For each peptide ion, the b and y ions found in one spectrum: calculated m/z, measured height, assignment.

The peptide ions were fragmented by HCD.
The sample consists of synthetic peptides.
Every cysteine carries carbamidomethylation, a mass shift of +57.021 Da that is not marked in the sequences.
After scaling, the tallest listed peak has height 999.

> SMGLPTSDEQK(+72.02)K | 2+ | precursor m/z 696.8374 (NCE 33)
147.113		72 = y(1)
219.080		301 = b(2)
276.101		850 = b(3)
347.229		70 = y(2)
389.185		32 = b(4)
475.287		43 = y(3)
502.748		220 = y(8)^2
559.290		13 = y(9)^2
604.330		64 = y(4)
719.357		38 = y(5)
806.389		118 = y(6)
907.437		118 = y(7)
1004.490		999 = y(8)
1117.573		9 = y(9)
1174.595		93 = y(10)

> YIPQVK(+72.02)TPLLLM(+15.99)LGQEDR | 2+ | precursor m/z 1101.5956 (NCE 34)
175.119		878 = y(1)
290.146		211 = y(2)
604.269		396 = y(5)
717.353		159 = y(6)
977.472		299 = y(8)
1300.693		999 = y(11)
1401.741		309 = y(12)
1601.857		231 = y(13)

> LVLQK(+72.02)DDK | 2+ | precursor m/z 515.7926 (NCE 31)
147.113		230 = y(1)
213.160		517 = b(2)
262.140		184 = y(2)
326.244		23 = b(3)
353.174		21 = y(5)^2
377.167		54 = y(3)
409.716		72 = y(6)^2
454.302		5 = b(4)
459.251		27 = y(7)^2
577.283		278 = y(4)
705.341		251 = y(5)
818.425		999 = y(6)
917.494		241 = y(7)

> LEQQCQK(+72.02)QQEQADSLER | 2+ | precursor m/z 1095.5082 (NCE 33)
175.119		553 = y(1)
243.134		239 = b(2)
304.162		208 = y(2)
371.193		243 = b(3)
417.246		164 = y(3)
499.251		135 = b(4)
504.278		999 = y(4)
619.305		377 = y(5)
690.342		546 = y(6)
818.400		583 = y(7)
947.443		532 = y(8)
987.456		34 = b(7)
1075.501		716 = y(9)
1115.515		195 = b(8)
1203.560		739 = y(10)
1243.574		364 = b(9)
1403.676		583 = y(11)
1531.735		251 = y(12)
1571.712		145 = b(12)

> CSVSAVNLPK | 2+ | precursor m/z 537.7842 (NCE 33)
147.113		236 = y(1)
244.166		999 = y(2)
248.070		488 = b(2)
347.138		195 = b(3)
357.250		135 = y(3)
434.170		39 = b(4)
471.293		200 = y(4)
570.361		161 = y(5)
641.398		198 = y(6)
728.430		927 = y(7)
827.499		467 = y(8)
831.403		39 = b(8)
914.531		213 = y(9)

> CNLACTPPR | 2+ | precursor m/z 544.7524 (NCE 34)
175.119		173 = y(1)
272.172		73 = y(2)
275.081		663 = b(2)
315.655		19 = y(5)^2
351.174		6 = y(6)^2
369.224		438 = y(3)
388.165		325 = b(3)
407.716		5 = y(7)^2
459.202		54 = b(4)
470.272		262 = y(4)
630.303		732 = y(5)
701.340		999 = y(6)
814.424		560 = y(7)
928.467		119 = y(8)

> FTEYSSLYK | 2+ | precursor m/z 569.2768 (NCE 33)
147.113		174 = y(1)
249.123		311 = b(2)
310.176		455 = y(2)
378.166		32 = b(3)
423.260		148 = y(3)
510.292		222 = y(4)
597.324		380 = y(5)
760.388		698 = y(6)
889.430		999 = y(7)
990.478		602 = y(8)

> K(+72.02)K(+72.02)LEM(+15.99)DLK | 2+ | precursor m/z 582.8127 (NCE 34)
147.113		622 = y(1)
260.197		728 = y(2)
375.224		117 = y(3)
395.704		43 = b(5)^2
401.239		799 = b(2)
453.218		21 = b(6)^2
482.755		37 = y(7)^2
514.324		374 = b(3)
522.259		199 = y(4)
643.366		187 = b(4)
651.302		276 = y(5)
764.386		999 = y(6)
790.401		47 = b(5)
905.428		235 = b(6)
964.502		392 = y(7)
1018.513		46 = b(7)

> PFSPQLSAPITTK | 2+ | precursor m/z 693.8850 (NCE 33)
147.113		346 = y(1)
245.128		959 = b(2)
248.160		159 = y(2)
332.160		574 = b(3)
349.208		261 = y(3)
528.308		533 = y(10)^2
559.345		822 = y(5)
571.824		149 = y(11)^2
630.382		244 = y(6)
670.356		58 = b(6)
717.414		531 = y(7)
830.498		582 = y(8)
958.557		229 = y(9)
1055.609		999 = y(10)
1142.642		467 = y(11)
1289.710		81 = y(12)

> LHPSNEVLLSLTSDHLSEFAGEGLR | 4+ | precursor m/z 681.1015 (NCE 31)
175.119		481 = y(1)
251.150		349 = b(2)
275.143		19 = b(5)^2
288.203		274 = y(2)
301.666		30 = y(6)^2
339.664		22 = b(6)^2
345.224		205 = y(3)
375.201		68 = y(7)^2
389.198		223 = b(7)^2
435.235		154 = b(4)
444.218		59 = y(12)^3
445.740		98 = b(8)^2
531.289		352 = y(5)
545.798		17 = b(10)^2
549.278		142 = b(5)
602.326		226 = y(6)
608.309		360 = y(11)^2
611.311		135 = y(17)^3
615.323		34 = b(17)^3
652.864		47 = b(12)^2
658.337		127 = b(18)^3
665.823		34 = y(12)^2
678.321		389 = b(6)
709.339		301 = y(13)^2
749.394		312 = y(7)
759.863		584 = y(14)^2
777.389		517 = b(7)
816.405		138 = y(15)^2
859.921		999 = y(16)^2
890.473		448 = b(8)
916.463		203 = y(17)^2
922.481		44 = b(17)^2
965.469		341 = y(9)
973.005		342 = y(18)^2
987.002		245 = b(18)^2
1003.557		15 = b(9)
1022.539		85 = y(19)^2
1060.537		84 = b(19)^2
1078.553		83 = y(10)
1090.589		43 = b(10)
1215.612		26 = y(11)
1330.639		67 = y(12)

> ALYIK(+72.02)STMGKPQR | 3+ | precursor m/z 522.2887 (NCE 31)
175.119		651 = y(1)
185.128		514 = b(2)
200.619		26 = y(3)^2
264.666		9 = y(4)^2
293.177		77 = y(5)^2
348.192		206 = b(3)
358.697		30 = y(6)^2
400.230		870 = y(3)
409.221		161 = y(7)^2
425.239		19 = b(7)^2
452.737		182 = y(8)^2
461.276		15 = b(4)
519.270		18 = b(9)^2
528.325		54 = y(4)
552.795		999 = y(9)^2
585.347		384 = y(5)
609.337		534 = y(10)^2
661.392		5 = b(5)
690.869		530 = y(11)^2
716.387		139 = y(6)
747.411		29 = y(12)^2
817.435		322 = y(7)
904.467		619 = y(8)
1104.583		217 = y(9)

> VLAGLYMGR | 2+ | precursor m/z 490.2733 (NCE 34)
175.119		156 = y(1)
213.160		274 = b(2)
232.140		26 = y(2)
284.197		16 = b(3)
341.218		20 = b(4)
363.181		70 = y(3)
526.244		182 = y(4)
639.328		58 = y(5)
696.350		359 = y(6)
767.387		999 = y(7)
880.471		130 = y(8)